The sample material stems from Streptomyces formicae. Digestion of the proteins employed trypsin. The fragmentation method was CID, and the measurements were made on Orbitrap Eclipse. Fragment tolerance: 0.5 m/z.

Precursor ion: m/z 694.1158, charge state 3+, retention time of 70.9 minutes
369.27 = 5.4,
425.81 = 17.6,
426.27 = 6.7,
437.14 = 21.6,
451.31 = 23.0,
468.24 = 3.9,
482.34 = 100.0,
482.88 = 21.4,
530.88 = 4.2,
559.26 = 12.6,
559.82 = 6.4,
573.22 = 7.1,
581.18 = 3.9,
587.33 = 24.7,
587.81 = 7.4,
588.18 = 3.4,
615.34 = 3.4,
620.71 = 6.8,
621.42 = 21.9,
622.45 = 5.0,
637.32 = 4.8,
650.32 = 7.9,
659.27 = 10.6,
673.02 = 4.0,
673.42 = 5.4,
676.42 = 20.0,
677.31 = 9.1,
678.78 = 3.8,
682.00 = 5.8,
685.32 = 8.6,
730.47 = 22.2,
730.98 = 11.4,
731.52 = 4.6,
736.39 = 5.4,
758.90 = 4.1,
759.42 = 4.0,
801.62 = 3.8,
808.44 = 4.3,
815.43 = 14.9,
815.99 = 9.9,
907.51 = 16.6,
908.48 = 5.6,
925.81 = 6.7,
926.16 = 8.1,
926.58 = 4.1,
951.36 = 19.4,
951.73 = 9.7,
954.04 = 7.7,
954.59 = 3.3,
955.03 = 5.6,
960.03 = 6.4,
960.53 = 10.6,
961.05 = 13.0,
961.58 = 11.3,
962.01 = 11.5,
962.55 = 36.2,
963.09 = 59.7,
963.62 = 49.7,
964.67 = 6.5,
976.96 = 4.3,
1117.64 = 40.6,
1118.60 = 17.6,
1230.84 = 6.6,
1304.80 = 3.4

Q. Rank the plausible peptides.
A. [TMTpro]-K[TMTpro]IIPIGNDGIK[TMTpro]
Probability: 0.99

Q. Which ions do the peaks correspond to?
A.
- y1, 451.31
- y3, 621.42
- y4, 736.39
- y6, 907.51
- y8, 1117.64
- y8 2+, 559.26
- b3, 963.62
- b3 2+, 482.34
- b4 2+, 530.88
- b5 2+, 587.33
- b6, 1230.84
- b8 2+, 730.47
- b9 2+, 758.90
- b10 2+, 815.43
- y5 2+ or b2 2+, 425.81
- y3 13C, 622.45
- y6 13C, 908.48
- b3 13C, 964.67
- y8 13C, 1118.60

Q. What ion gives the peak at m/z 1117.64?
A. The annotation at m/z 1117.64 is y8, which stands for the last 8 residues (PIGNDGIK), charge 1+.

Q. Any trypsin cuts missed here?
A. Missed after K1; count 1.